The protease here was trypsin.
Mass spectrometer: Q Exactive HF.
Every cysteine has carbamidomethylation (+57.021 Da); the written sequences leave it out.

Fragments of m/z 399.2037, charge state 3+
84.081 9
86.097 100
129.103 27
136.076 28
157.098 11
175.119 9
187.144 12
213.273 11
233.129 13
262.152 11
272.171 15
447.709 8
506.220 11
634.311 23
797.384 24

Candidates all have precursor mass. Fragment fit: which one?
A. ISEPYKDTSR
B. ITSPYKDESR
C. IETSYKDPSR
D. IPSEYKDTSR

B - ITSPYKDESR. Count the b and y ions that match: 2 for A, 5 for B, 2 for C and 2 for D.

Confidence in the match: confident, 99%
Ion assignments:
175.119,y1
262.152,y2
506.220,y4
634.311,y5
797.384,y6
187.144,a2
84.081,imm(K-NH3)
86.097,imm(L/I)
136.076,imm(Y)